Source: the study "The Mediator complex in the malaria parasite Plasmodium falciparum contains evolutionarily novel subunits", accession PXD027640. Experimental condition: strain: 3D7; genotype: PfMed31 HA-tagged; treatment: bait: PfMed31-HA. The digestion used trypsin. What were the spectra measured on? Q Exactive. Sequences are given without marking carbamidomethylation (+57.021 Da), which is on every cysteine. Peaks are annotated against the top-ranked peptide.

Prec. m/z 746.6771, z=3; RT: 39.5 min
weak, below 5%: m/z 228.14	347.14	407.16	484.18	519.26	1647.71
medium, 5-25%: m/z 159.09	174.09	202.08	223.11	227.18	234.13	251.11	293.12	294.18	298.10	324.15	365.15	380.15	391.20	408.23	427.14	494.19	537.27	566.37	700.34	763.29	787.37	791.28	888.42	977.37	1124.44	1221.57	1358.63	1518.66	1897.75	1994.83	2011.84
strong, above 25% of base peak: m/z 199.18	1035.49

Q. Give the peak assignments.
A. 159.09 = immonium W, 174.09 = int. NS-28, 199.18 = a2, 202.08 = int. NS, 223.11 = int. SY-28, 227.18 = b2, 228.14 = int. IN, 251.11 = int. SY, 293.12 = int. YE, 294.18 = y2, 298.10 = int. CH, 324.15 = int. HW, 347.14 = int. NSY-18, 365.15 = int. NSY, 380.15 = int. SYE, 391.20 = y3-17, 407.16 = int. YEN, 408.23 = y3, 427.14 = int. ECH, 484.18 = int. CHW, 494.19 = int. NSYE, 519.26 = y4-18, 537.27 = y4, 700.34 = y5, 787.37 = y6, 888.42 = y7, 1035.49 = y8, 1221.57 = y9, 1358.63 = y10, 1518.66 = y11, 1647.71 = y12, 1994.83 = y15-17, 2011.84 = y15

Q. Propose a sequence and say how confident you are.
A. LINSYECHWFTSYENFK [fairly confident, 90%]

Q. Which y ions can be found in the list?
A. y2, y3, y4, y5, y6, y7, y8, y9, y10, y11, y12 and y15.